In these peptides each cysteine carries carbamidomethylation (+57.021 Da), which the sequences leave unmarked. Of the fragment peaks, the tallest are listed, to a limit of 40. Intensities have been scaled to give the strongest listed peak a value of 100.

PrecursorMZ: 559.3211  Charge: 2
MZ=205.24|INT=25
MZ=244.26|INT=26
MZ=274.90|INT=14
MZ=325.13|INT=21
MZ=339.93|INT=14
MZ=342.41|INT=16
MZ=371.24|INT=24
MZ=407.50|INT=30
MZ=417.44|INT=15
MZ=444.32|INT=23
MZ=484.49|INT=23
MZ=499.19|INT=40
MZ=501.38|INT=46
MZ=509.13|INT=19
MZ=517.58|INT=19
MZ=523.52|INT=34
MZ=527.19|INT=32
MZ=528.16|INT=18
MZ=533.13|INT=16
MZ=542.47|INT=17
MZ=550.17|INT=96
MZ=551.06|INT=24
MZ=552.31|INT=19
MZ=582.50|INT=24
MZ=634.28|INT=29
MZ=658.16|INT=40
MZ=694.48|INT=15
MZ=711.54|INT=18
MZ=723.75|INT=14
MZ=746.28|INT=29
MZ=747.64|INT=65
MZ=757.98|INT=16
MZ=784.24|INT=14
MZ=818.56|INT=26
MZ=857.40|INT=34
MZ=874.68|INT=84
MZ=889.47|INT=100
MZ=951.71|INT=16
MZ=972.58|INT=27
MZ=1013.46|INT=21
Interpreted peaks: 889.47 (y(8)), 550.17 (prec-H2O++), 874.68 (b(8)), 747.64 (y(6)), 407.50 (y(3)), 634.28 (y(5)), 818.56 (y(7)), 244.26 (y(2)), 371.24 (b(4)), 484.49 (b(5)), 711.54 (b(7)), 694.48 (b(7)-NH3)
Proposed sequence: IDAAINLYPK
ID confidence: 99%
Precursor error: +8.7 ppm | Intensity explained: 45% | Bonds covered: 6 of 9 | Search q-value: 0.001 | From protein: Sialic acid TRAP transporter permease protein SiaT (siaT_2, A0A136WHL2) | Protein positions: 69-78 | Organism: Anaerotignum neopropionicum | Stretches of unproven order: I1-D2, N6-L7, P9-K10

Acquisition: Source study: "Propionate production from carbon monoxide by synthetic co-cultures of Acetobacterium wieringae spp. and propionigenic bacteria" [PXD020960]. The study's record names Acetobacterium wieringae and Anaerotignum neopropionicum DSM 3847. Recorded for this sample: strain: Acetobacterium wieringae strain JM + Anaerotignum neopropionicum DSM 3847; material: cell pellet; treatment: carbon monoxide with 20 mM acetate; medium: basal medium with 1 mM formate, 0.1 g/L yeast extract, 20 mM acetate, CO/N2/CO2 (50:30:20) headspace; time: day 15; extract: SDS lysate, in-gel trypsin digest; fraction: gel slice 4. Proteolysis was carried out with trypsin. The instrument in this experiment was LTQ Orbitrap; ions were fragmented by CID. Fragment masses are of low resolution, good to about 0.5 m/z.